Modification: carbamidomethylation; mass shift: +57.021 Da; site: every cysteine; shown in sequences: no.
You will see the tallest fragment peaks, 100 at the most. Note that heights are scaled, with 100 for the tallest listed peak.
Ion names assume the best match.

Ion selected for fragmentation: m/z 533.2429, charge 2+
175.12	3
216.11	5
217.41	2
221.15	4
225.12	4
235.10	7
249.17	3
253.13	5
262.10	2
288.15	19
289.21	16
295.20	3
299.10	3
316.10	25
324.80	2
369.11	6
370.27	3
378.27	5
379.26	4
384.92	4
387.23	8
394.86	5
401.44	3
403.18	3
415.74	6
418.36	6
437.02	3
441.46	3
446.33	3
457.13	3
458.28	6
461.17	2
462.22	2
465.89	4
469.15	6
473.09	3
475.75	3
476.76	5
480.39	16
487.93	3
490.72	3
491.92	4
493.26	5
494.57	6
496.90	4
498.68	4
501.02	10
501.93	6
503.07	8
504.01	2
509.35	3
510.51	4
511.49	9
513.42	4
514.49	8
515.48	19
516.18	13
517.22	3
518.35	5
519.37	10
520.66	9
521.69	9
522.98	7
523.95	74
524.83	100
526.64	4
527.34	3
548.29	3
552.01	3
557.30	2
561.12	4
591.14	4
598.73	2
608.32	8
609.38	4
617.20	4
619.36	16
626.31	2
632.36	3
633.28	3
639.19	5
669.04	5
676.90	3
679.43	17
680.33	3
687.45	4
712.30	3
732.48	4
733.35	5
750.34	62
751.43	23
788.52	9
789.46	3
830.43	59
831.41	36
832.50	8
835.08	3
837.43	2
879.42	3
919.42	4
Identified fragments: 175.12 y1, 480.39 y4, 608.32 y5, 679.43 y6, 750.34 y7, 879.42 y8, 316.10 b2, 387.23 b3, 458.28 b4, 687.45 b6, 462.22 y4-H2O, 369.11 b3-H2O, 288.15 a2, 523.95 precursor-H2O++, 609.38 y5 M+1, 680.33 y6 M+1, 751.43 y7 M+1
Top hit: WEAAQTM(+15.99)GR, probability 0.99
PTMs: oxidation on M7
Molecular formula: C44H68N14O15S
Precursor mass error: +0.3 ppm
Protein match: Puromycin-sensitive aminopeptidase (KP509_03G019600, A0A8T2UXW5)
Species: Ceratopteris richardii
Precursor neutral mass: 1064.471 Da

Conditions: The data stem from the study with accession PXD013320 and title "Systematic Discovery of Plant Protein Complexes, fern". The sample under study is from Ceratopteris richardii. Experimental condition: run type: fraction series; material: frond extract; extract: native extract, size exclusion chromatography. Enzymatic digestion was performed using trypsin. The peptides were measured on Orbitrap Fusion. The fragment scans are low resolution (about ±0.5 m/z).